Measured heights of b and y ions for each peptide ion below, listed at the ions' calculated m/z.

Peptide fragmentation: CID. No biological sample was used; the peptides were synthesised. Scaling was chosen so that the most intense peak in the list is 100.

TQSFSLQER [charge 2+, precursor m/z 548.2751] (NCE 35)
175.119 2 y1
230.114 29 b2
273.156 1 y4(2+)
304.162 5 y2
316.672 1 y5(2+)
317.146 5 b3
390.206 1 y6(2+)
432.220 8 y3
433.722 2 y7(2+)
464.214 3 b4
497.751 2 y8(2+)
545.304 1 y4
551.246 1 b5
632.336 21 y5
664.330 2 b6
779.405 19 y6
792.389 4 b7
866.437 100 y7
921.431 2 b8
994.495 1 y8

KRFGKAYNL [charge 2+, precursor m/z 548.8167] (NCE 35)
246.145 9 y2
285.203 7 b2
304.674 1 y5(2+)
309.198 2 b5(2+)
333.184 1 y6(2+)
344.716 1 b6(2+)
409.208 3 y3
426.248 24 b7(2+)
432.272 5 b3
480.245 2 y4
483.269 100 b8(2+)
484.769 22 y8(2+)
489.293 4 b4
608.340 1 y5
617.388 17 b5
665.362 3 y6
688.425 13 b6
812.430 9 y7
851.489 28 b7
965.532 1 b8
968.531 3 y8

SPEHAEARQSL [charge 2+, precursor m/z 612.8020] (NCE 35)
314.135 10 b3
387.709 2 y7(2+)
439.709 6 b8(2+)
451.194 3 b4
456.238 41 y8(2+)
503.294 29 y4
503.739 47 b9(2+)
520.760 13 y9(2+)
522.231 17 b5
547.255 89 b10(2+)
569.286 33 y10(2+)
574.331 100 y5
651.273 9 b6
703.373 48 y6
722.310 21 b7
774.410 41 y7
878.411 5 b8
911.469 20 y8
1006.470 3 b9
1040.512 4 y9

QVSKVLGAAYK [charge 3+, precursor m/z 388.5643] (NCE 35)
147.113 2 y1
191.110 1 y3(2+)
222.134 1 b4(2+)
226.629 3 y4(2+)
228.134 3 b2
255.140 7 y5(2+)
271.668 1 b5(2+)
310.176 4 y2
311.682 12 y6(2+)
315.166 1 b3
328.211 5 b6(2+)
356.721 2 b7(2+)
361.216 8 y7(2+)
381.213 7 y3
392.240 1 b8(2+)
425.263 10 y8(2+)
443.261 2 b4
452.250 8 y4
468.779 30 y9(2+)
509.272 100 y5
509.290 100 b10(2+)
518.313 5 y10(2+)
542.330 1 b5
622.356 9 y6
655.414 1 b6
712.435 1 b7
721.424 1 y7
854.509 1 b9